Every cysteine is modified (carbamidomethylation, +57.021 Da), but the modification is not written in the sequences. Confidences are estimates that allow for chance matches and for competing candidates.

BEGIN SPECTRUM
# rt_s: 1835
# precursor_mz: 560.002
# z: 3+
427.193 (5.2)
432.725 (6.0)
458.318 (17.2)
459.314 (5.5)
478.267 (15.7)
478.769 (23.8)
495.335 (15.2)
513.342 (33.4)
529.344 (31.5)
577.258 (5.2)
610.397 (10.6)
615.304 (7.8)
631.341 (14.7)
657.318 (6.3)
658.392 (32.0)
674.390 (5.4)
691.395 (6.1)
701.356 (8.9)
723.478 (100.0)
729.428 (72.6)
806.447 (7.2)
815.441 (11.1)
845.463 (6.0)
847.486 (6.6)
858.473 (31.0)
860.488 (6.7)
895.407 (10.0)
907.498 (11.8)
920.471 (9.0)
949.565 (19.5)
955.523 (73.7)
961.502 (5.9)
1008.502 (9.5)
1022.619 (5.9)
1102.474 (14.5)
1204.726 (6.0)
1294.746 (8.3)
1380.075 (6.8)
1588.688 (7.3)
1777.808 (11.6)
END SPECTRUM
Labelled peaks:
529.344 → y5
658.392 → y6
729.428 → y7
858.473 → y8
955.523 → y9
478.267 → y9 2+
513.342 → b5
610.397 → b6
723.478 → b7
949.565 → b9
495.335 → b5-H2O
Possible sequences:
  KLLASPLPEAEAGILR - 0.90
Formula: C76H132N20O22 | Monoisotopic mass: 1676.9825 Da | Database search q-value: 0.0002 | Order taken from the database: K1-S5, A12-R16

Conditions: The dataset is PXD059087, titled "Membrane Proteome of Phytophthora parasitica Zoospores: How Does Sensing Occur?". Material from Phytophthora nicotianae was analysed. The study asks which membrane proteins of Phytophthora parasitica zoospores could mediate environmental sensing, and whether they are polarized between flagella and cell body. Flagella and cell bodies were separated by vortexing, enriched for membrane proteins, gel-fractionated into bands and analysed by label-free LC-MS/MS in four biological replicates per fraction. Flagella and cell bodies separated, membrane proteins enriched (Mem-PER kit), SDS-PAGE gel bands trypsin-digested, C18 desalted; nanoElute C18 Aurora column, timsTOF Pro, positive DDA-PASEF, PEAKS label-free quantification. Experimental condition: material: zoospore flagella membrane fraction; time: zoospore stage; medium: V8 liquid medium, then 2% water agar for 7 days, zoospores released in water; extract: membrane-enriched (Mem-PER), SDS-PAGE gel band in-gel tryptic digest. The sample was digested using trypsin. The measurements were made on timsTOF Pro.